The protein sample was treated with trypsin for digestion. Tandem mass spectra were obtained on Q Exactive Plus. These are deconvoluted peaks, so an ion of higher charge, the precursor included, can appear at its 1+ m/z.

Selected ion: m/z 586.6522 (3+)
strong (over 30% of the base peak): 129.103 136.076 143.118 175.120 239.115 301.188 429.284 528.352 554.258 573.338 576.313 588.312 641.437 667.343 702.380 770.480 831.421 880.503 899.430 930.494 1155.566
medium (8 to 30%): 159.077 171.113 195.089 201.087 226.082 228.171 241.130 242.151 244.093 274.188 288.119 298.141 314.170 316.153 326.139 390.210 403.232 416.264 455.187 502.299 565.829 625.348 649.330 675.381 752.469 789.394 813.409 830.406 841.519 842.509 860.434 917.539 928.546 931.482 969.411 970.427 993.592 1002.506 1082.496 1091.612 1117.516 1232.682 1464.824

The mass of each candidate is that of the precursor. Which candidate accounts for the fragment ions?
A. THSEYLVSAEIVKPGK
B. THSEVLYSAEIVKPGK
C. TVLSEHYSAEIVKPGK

B
Count of matched b and y ions: 12 for A, 14 for B and 11 for C.

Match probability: 0.99
Annotated peaks: 301.188 -> y3, 429.284 -> y4, 528.352 -> y5, 641.437 -> y6, 770.480 -> y7, 841.519 -> y8, 928.546 -> y9, 1091.612 -> y10, 239.115 -> b2, 455.187 -> b4, 554.258 -> b5, 667.343 -> b6, 830.406 -> b7, 1117.516 -> b10, 129.103 -> y1-18, 752.469 -> y7-18, 649.330 -> b6-18, 899.430 -> b8-18, 159.077 -> int SA, 201.087 -> int AE, 228.171 -> int VK, 288.119 -> int SAE, 298.141 -> int SEV-18, 314.170 -> int AEI, 316.153 -> int SEV, 136.076 -> Imm-Y, 842.509 -> y8 isotope